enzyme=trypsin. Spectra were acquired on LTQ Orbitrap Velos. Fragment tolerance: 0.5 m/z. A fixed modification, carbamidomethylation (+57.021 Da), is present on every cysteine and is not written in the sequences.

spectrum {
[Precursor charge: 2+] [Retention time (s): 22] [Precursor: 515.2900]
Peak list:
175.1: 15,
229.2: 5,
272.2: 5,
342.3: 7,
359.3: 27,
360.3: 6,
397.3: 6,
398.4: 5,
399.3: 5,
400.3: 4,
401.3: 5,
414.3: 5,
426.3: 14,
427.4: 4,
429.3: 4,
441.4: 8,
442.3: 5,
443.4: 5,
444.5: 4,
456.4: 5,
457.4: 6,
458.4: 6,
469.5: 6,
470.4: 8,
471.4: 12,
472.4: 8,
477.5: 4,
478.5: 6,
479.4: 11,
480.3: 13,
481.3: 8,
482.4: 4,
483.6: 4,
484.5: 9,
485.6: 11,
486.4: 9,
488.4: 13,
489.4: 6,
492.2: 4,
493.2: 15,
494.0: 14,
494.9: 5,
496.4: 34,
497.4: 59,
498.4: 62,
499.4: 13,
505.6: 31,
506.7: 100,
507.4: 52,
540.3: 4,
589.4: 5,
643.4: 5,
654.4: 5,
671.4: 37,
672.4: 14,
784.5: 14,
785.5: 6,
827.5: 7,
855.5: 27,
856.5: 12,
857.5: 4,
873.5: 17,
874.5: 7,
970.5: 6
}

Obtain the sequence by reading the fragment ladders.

With a charge of 2+, the precursor at m/z 515.2900 amounts to 1028.565 Da as a neutral molecule.

y ladder, read from the C-terminal end, beginning with water plus a proton (19.018):
y1 175.1: +156.1 = R
y3 359.3: +184.2 = perhaps A + L/I, or P + S (order unknown)
y4 488.4: +129.1 = E
y5 589.4: +101.0 = T
y 873.5: +284.1 = perhaps F + H, or H + M(+15.99), or K/Q + R (order unknown)
From the last y ion up to MH+: 156.1 = R

Series: b; read from: N-terminus; start: a proton (1.007):
b 441.4: +440.4 = an unresolved gap
b 671.4: +230.0 = perhaps D + D, or E + T, or M + V (order unknown)
b 784.5: +113.1 = L/I
b 855.5: +71.0 = A
Last b ion to MH+ minus water: 156.1 = R

Result: R(284.1 Da)TELAR, incomplete where a mass is shown. I and L are not distinguished.

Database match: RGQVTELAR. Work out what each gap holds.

The gap of 284.1 is GQV, calculated 284.148.
Total: 1028.573 Da calculated, 1028.565 Da from the precursor.

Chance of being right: 99%
Fragment ions: prec-H2O++ 506.7; b6 671.4; y3 359.3; b8 855.5; y8 873.5; y1 175.1; b7 784.5; b6 isotope 672.4; y4 488.4; y4-NH3 471.4; y4-H2O 470.4; b4 441.4; y8 isotope 874.5; a8 827.5; b7 isotope 785.5; y3 isotope 360.3; b6-NH3 654.4; a6 643.4; y2-NH3 229.2; y5 589.4